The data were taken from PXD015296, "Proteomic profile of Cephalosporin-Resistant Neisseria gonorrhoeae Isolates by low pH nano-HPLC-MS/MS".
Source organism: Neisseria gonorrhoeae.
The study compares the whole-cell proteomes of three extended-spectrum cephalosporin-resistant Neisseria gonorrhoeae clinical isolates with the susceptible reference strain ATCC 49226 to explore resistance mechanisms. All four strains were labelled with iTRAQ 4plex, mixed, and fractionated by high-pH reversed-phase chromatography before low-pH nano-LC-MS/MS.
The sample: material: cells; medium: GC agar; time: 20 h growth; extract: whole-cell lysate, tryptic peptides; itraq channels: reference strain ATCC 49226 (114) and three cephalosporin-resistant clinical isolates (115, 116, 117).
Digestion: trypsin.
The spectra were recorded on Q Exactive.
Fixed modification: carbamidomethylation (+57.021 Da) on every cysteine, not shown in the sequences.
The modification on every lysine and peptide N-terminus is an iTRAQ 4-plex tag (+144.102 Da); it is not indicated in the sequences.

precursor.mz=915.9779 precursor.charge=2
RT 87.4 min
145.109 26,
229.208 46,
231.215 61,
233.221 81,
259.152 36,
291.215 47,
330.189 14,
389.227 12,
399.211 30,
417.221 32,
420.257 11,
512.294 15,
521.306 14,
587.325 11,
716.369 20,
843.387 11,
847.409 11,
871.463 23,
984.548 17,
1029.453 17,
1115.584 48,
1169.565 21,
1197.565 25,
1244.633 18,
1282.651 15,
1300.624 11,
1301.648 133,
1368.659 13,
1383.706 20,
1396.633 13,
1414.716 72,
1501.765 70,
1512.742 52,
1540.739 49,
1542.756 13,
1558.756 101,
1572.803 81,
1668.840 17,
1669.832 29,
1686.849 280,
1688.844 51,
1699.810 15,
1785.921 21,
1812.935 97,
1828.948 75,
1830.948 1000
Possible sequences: no peptide assigned